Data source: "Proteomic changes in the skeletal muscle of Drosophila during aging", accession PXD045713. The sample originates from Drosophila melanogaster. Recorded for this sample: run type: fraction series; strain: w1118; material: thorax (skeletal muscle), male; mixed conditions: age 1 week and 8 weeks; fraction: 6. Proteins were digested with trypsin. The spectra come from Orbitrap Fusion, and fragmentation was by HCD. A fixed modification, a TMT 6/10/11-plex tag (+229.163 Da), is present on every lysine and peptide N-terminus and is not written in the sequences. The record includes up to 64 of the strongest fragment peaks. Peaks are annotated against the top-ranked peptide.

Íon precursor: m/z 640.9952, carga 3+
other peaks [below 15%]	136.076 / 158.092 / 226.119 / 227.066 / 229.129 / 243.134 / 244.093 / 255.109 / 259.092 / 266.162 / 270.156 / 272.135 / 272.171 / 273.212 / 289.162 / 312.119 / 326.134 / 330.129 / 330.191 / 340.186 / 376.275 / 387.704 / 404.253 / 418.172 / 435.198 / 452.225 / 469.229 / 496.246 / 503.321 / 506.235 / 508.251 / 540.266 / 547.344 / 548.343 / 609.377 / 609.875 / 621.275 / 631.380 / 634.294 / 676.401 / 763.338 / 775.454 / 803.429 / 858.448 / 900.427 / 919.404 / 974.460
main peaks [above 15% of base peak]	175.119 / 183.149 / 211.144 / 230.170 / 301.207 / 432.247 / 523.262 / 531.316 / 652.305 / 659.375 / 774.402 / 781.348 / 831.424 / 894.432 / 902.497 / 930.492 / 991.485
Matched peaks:
ion	m/z
Imm-Y	136.076
y1-NH3	158.092
y1	175.119
internal PI-CO	183.149
internal PI	211.144
tag ion	230.170
internal IE	243.134
internal QD	244.093
internal EE	259.092
y2-NH3	272.135
a1	273.212
y2	289.162
b1	301.207
internal EEA-H2O	312.119
internal EEA	330.129
internal PIE	340.186
a2	404.253
b2	432.247
y3-NH3	435.198
y3	452.225
internal PIEE	469.229
y8++	496.246
a3	503.321
y4-NH3	506.235
y4	523.262
b3	531.316
internal PIEEA	540.266
a4	631.380
y5-H2O	634.294
y5	652.305
b4	659.375
y6-H2O	763.338
b5	774.402
y6	781.348
a6	803.429
b6	831.424
y7	894.432
a7	902.497
b7	930.492
y8-NH3	974.460
y8	991.485
Sequences that fit:
1. AMVQDGVPIEEAYNR - 0.99
Modifications: only the fixed ones
Chemical formula: C80[13C]4H134N21[15N]O27S
Monoisotopic mass: 1919.9614 Da
Precursor error: +1.2 ppm
Share of listed intensity explained: 89%
Cleavages seen: 14 of 14
From protein: Malic enzyme (Men-b, E1JIZ4)
Protein positions: 354-368
Protein's organism: Drosophila melanogaster
Precursor neutral mass: 1919.964 Da
Order taken from the database: none